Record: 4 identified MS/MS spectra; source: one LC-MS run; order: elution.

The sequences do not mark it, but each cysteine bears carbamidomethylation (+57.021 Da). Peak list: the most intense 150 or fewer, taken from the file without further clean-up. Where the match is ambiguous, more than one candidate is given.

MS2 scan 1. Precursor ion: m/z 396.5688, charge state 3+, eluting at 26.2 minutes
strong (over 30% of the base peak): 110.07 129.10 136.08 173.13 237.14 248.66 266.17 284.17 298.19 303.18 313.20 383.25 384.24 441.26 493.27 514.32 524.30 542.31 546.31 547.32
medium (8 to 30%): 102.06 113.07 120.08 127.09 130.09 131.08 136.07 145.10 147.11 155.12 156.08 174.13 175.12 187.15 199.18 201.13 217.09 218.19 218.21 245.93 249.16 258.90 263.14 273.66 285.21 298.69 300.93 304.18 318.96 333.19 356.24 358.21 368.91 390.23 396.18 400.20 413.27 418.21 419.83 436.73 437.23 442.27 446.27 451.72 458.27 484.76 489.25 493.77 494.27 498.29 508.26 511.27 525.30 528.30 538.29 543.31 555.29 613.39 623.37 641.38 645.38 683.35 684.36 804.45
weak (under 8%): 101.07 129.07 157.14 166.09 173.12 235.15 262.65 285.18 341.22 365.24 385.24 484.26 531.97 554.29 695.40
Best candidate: RGVAGTVYVHK isolated at M+1 (confidence 0.99)
Fragment ions: 101.07 = internal AG-CO, 110.07 = imm(H), 129.07 = internal AG, 129.10 = y1-H2O, 130.09 = y1-NH3, 136.08 = imm(Y), 147.11 = y1, 173.13 = internal TV-CO, 174.13 = internal TV-CO iso1, 201.13 = internal TV, 237.14 = internal VH, 262.65 = b6-H2O^2, 263.14 = b6-NH3^2, 266.17 = y2-H2O, 273.66 = y4^2, 284.17 = y2, 285.18 = y2 iso1, 285.21 = a3, 313.20 = b3, 356.24 = a4, 365.24 = y3-H2O, 383.25 = y3, 384.24 = b4, 390.23 = p-H2O^3, 400.20 = internal YVH, 413.27 = a5, 441.26 = b5, 442.27 = b5 iso1, 514.32 = a6, 524.30 = b6-H2O, 525.30 = b6-H2O iso1, 528.30 = y4-H2O, 542.31 = b6, 543.31 = b6 iso1, 546.31 = y4, 547.32 = y4 iso1, 613.39 = a7, 623.37 = b7-H2O, 641.38 = b7, 645.38 = y5, 804.45 = b8

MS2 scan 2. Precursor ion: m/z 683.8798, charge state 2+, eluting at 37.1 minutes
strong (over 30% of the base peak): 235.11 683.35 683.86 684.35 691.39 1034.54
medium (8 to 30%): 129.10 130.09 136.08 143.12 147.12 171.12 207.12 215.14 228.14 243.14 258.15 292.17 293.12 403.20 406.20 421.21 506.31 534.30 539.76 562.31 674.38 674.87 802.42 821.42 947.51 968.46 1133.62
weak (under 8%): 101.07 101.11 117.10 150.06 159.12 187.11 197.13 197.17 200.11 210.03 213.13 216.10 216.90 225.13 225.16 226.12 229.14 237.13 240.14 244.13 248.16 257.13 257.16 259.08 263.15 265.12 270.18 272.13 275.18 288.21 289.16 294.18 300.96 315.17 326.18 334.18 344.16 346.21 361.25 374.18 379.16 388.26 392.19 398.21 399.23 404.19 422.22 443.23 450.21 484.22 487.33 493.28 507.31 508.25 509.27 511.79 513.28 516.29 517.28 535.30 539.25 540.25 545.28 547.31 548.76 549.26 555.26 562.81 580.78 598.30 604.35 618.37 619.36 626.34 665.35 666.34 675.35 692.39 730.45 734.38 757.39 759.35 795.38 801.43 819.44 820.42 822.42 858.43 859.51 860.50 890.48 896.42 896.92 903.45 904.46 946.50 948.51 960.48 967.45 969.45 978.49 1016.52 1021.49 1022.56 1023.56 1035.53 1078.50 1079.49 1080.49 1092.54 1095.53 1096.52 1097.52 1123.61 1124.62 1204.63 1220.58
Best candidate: ELTYEDKVLQK isolated at M+1 (confidence 0.99)
Fragment ions: 101.07 = imm(Q), 101.11 = imm(K), 129.10 = y1-H2O, 130.09 = y1-NH3, 136.08 = imm(Y), 147.12 = y1, 215.14 = a2, 225.13 = b2-H2O, 243.14 = b2, 257.16 = y2-H2O, 258.15 = y2-NH3, 275.18 = y2, 326.18 = b3-H2O, 388.26 = y3, 487.33 = y4, 511.79 = y8^2, 562.31 = y9^2, 562.81 = y9^2 iso1, 674.38 = p-H2O^2, 674.87 = p-H2O^2 iso1, 730.45 = y6, 859.51 = y7, 960.48 = b8-H2O, 978.49 = b8, 1022.56 = y8, 1023.56 = y8 iso1, 1123.61 = y9, 1124.62 = y9 iso1

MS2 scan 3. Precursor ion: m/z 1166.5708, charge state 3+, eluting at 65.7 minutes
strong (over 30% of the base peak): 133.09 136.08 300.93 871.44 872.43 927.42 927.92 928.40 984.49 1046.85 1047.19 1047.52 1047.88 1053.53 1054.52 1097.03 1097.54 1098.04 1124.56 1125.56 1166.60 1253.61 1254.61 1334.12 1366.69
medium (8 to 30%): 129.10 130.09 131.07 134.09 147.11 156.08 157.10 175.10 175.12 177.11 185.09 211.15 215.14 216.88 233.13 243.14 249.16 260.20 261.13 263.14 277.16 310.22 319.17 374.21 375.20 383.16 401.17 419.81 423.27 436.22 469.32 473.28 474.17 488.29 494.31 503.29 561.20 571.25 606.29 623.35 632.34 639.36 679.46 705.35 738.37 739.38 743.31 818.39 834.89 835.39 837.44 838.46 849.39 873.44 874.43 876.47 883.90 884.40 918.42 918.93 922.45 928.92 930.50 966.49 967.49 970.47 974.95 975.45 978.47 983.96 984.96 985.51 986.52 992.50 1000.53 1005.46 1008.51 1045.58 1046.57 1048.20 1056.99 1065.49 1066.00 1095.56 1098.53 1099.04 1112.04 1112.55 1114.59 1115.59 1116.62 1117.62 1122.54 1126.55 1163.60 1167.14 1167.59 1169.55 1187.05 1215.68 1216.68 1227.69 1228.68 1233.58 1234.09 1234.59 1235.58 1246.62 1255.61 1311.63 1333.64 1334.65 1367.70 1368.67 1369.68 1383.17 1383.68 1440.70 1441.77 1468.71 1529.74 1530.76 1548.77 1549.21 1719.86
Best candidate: SPSECSILMYRDEVADLYLEASEVDEAYIK isolated at M+2 (confidence 0.99)
Fragment ions: 129.10 = y1-H2O, 130.09 = y1-NH3, 136.08 = imm(Y), 147.11 = y1, 157.10 = a2, 185.09 = b2, 260.20 = y2, 383.16 = b4-H2O, 401.17 = b4, 423.27 = y3, 474.17 = internal PSEC, 494.31 = y4, 561.20 = b5, 623.35 = y5, 738.37 = y6, 743.31 = b7-H2O, 837.44 = y7, 918.42 = b16-H2O^2, 927.42 = b16^2, 927.92 = b16^2 iso1, 966.49 = y8, 967.49 = y8 iso1, 974.95 = b17-H2O^2, 975.45 = b17-H2O^2 iso1, 983.96 = b17^2, 1005.46 = b9, 1053.53 = y9, 1054.52 = y9 iso1, 1056.99 = b18-NH3^2, 1065.49 = b18^2, 1066.00 = b18^2 iso1, 1124.56 = y10, 1125.56 = y10 iso1, 1253.61 = y11, 1254.61 = y11 iso1, 1255.61 = y11 iso2, 1311.63 = y22^2, 1366.69 = y12, 1367.70 = y12 iso1, 1529.74 = y13

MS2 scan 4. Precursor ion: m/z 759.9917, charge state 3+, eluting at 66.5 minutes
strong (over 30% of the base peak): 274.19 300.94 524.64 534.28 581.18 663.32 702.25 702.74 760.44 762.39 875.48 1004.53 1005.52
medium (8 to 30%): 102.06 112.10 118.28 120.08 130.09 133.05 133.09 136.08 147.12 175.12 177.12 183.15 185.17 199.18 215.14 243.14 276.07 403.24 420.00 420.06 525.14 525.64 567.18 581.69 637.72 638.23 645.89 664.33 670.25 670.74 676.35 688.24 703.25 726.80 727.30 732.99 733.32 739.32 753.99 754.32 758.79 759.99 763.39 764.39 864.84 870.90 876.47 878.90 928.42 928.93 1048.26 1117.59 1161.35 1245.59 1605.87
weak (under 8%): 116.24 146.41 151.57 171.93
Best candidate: CDM(ox)VDDEELLELVEMEVR with a calcium ion in place of two protons (+37.947 Da) (unlocalised) (confidence 0.90)
Fragment ions: 102.06 = imm(E), 133.05 = a1, 175.12 = y1, 215.14 = internal EL-CO, 243.14 = internal EL, 274.19 = y2, 276.07 = b2, 403.24 = y3, 534.28 = y4, 663.32 = y5, 664.33 = y5 iso1, 753.99 = p-H2O^3, 754.32 = p-NH3^3, 759.99 = p^3, 762.39 = y6, 763.39 = y6 iso1, 764.39 = y6 iso2, 875.48 = y7, 876.47 = y7 iso1, 878.90 = y14^2, 928.42 = y15^2, 928.93 = y15^2 iso1, 1004.53 = y8, 1048.26 = b8, 1117.59 = y9, 1161.35 = b9

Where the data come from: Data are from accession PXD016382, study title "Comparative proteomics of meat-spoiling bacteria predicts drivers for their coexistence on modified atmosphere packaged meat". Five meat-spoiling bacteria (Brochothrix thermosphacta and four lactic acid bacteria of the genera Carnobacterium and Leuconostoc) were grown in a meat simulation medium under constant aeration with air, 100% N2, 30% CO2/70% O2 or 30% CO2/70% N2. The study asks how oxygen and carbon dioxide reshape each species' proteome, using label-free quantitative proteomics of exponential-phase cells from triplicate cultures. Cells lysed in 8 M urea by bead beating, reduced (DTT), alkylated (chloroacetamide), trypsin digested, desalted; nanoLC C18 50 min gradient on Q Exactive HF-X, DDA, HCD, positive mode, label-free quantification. Experimental condition: material: bacterial cells; medium: meat simulation medium; time: exponential growth phase. The proteins were cleaved with trypsin. Mass spectrometer Q Exactive HF-X, fragmentation HCD.